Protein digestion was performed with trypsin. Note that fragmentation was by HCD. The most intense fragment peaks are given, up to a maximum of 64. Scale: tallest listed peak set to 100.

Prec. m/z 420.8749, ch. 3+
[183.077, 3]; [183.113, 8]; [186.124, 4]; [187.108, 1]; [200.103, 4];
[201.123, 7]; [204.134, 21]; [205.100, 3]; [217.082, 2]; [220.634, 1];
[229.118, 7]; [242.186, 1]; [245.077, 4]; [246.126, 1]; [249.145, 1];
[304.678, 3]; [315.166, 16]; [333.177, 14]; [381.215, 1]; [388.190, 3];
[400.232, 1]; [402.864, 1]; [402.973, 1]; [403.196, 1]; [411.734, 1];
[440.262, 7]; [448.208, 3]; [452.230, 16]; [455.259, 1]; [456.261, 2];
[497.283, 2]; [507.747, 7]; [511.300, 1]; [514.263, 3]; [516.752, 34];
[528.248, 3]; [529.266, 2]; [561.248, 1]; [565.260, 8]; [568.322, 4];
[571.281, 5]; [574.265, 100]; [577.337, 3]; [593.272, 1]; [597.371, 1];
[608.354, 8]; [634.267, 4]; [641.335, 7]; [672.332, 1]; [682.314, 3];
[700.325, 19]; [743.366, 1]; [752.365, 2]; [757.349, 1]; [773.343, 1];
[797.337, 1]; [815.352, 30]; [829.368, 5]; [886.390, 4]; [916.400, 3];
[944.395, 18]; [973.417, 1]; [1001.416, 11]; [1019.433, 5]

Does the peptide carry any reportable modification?
Yes. Present: deamidation on Q7.

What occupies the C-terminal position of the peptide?
Lysine (K).

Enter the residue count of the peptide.
11 residues.

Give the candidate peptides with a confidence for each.
LDELRGQ[Deamidated]DEGK (0.99)

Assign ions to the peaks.
186.124: y_2-H2O; 187.108: y_2-NH3; 201.123: a_2; 204.134: y_2; 217.082: internal DE-CO; 229.118: b_2; 245.077: internal DE; 315.166: y_3-H2O; 333.177: y_3; 448.208: y_4; 452.230: y_8++; 507.747: y_9-H2O++; 514.263: internal DELR; 516.752: y_9++; 565.260: y_10-H2O++; 574.265: y_10++; 634.267: y_6; 773.343: y_7-NH3

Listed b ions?
b2.